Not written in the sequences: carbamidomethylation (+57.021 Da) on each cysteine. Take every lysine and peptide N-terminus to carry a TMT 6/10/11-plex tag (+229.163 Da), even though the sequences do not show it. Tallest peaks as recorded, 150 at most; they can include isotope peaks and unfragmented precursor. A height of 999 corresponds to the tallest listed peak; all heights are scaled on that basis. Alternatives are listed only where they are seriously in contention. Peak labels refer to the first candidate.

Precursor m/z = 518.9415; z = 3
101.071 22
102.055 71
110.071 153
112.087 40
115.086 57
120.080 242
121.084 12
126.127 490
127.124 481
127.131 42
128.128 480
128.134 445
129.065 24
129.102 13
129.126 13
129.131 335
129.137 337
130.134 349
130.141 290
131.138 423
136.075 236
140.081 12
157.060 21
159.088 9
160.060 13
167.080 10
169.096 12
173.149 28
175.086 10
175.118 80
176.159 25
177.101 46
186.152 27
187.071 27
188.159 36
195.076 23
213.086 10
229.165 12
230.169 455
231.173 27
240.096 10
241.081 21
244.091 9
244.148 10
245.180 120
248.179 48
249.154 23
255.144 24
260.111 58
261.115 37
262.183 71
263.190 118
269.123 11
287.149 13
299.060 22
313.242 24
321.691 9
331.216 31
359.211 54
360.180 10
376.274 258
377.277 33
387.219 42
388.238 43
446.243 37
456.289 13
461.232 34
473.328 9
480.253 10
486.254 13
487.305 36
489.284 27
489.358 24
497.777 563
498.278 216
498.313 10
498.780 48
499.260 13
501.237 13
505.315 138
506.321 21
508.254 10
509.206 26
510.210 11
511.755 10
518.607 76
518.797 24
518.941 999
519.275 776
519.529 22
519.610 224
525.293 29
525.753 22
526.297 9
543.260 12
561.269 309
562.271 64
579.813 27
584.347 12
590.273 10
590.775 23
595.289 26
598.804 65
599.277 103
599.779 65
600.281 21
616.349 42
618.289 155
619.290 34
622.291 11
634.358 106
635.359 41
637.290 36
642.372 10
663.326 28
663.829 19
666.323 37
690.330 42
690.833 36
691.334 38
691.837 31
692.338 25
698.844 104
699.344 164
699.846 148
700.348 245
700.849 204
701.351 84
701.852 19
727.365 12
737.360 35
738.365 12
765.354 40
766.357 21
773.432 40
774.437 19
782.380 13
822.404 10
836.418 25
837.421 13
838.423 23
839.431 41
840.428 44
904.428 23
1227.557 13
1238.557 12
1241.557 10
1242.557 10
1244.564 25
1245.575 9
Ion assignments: p^3+ = 518.941, p^3+ isotope = 519.275, y6^2+ = 497.777, reporter = 126.127, reporter = 127.124, reporter = 128.128, cleaved tag = 230.169, reporter = 128.134, reporter = 131.138, reporter = 130.134, reporter = 129.137, reporter = 129.131, b3 = 561.269, reporter = 130.141, y1 = 376.274, immonium F = 120.080, p^3+ 2nd isotope = 519.610, y6^2+ isotope = 498.278, b4 = 618.289, y2 = 505.315, y3 = 634.358, immonium E = 102.055, y8^2+ = 598.804, b3 isotope = 562.271, b1 = 359.211, y6^2+ 2nd isotope = 498.780, reporter = 127.131, y4-17^2+ = 387.219, y3-18 = 616.349, y3 isotope = 635.359, b5 = 765.354, immonium R-17 = 112.087, y4-17 = 773.432, b2 = 446.243, y2-18 = 487.305, a5 = 737.360, b4 isotope = 619.290, b6^2+ = 461.232, y1 isotope = 377.277, a1 = 331.216, cleaved tag isotope = 231.173, b6-17 = 904.428, b7^2+ = 525.753, b5 isotope = 766.357, y2 isotope = 506.321, y4-17 isotope = 774.437, reporter = 129.126, immonium F isotope = 121.084, a5 isotope = 738.365, b3-18 = 543.260, b8^2+ = 590.273
Best hit: ESDGFREEK [99%]
PTMs: only the fixed ones; Mass error: -4.1 ppm; Share of listed intensity explained: 71%; Backbone bonds with an ion: 8 of 8; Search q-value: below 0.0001; Observed mass: 1553.803 Da

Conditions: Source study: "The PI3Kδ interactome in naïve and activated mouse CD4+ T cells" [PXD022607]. Source organism: Mus musculus. Streptavidin pull-down of p110δ-AviTag or control from lysates; in-gel trypsin digestion; TMT10plex labelling; high-pH reversed-phase fractionation; nLC-MS/MS on Q Exactive Plus with HCD. Experimental condition: material: CD4+ T cell blasts; extract: streptavidin affinity purification; mixed: p110δ-AviTag vs control pull-down, unstimulated vs TCR-stimulated. Proteolysis: trypsin. The peptide ions were fragmented by HCD; the mass spectrometer was Q Exactive Plus.